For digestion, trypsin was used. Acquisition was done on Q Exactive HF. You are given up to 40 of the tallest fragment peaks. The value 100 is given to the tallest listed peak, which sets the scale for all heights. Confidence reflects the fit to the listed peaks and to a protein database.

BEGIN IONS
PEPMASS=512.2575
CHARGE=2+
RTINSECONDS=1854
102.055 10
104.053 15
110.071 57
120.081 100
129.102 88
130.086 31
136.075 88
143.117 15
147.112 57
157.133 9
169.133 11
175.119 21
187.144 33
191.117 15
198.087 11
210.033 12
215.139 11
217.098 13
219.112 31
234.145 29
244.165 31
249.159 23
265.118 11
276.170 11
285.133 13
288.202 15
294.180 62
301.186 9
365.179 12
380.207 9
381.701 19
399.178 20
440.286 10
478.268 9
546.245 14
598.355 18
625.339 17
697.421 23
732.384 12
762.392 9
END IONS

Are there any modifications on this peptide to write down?
No.

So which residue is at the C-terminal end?
K = lysine.

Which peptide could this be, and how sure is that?
FNHFIMSK (0.99)

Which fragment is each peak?
104.05 [imm M], 110.07 [imm H], 120.08 [imm F], 129.10 [y1-H2O], 130.09 [y1-NH3], 147.11 [y1], 234.15 [y2], 265.12 [b4-NH3^2], 365.18 [y3], 381.70 [y6^2], 399.18 [b3], 478.27 [y4], 546.25 [b4], 625.34 [y5], 762.39 [y6]

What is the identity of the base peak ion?
The signal at m/z 120.081 is annotated imm F: the immonium ion of phenylalanine.

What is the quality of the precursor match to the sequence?
The deviation from the calculated m/z of 512.2577 is -0.3 ppm.

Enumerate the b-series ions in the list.
b3 and b4.

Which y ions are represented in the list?
y1, y2, y3, y4, y5 and y6.